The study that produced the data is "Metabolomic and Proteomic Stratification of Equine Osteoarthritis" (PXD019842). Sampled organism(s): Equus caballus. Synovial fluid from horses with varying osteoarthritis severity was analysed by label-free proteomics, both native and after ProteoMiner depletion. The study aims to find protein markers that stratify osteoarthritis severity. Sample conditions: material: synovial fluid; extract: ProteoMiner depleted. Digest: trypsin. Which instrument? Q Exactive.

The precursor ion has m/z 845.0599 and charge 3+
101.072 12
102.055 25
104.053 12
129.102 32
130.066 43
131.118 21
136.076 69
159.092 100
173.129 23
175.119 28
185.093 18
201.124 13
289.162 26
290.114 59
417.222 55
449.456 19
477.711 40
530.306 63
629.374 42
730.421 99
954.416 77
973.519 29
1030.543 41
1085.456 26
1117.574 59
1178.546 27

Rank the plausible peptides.
PYRVYC(+57.02)DMTTESGGWTVIQNR (prob. 99%)

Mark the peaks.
{"Imm-Q": 101.072, "Imm-E": 102.055, "Imm-M": 104.053, "Imm-Y": 136.076, "Imm-W": 159.092, "TV-CO internal": 173.129, "y(1)": 175.119, "TV internal": 201.124, "y(2)": 289.162, "b(3)": 417.222, "b(7)(2+)": 477.711, "y(4)": 530.306, "y(5)": 629.374, "y(6)": 730.421, "b(7)": 954.416, "y(8)": 973.519, "y(9)": 1030.543, "b(8)": 1085.456, "y(10)": 1117.574}

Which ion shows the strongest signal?
That's Imm-W at m/z 159.092, in other words the immonium ion of tryptophan.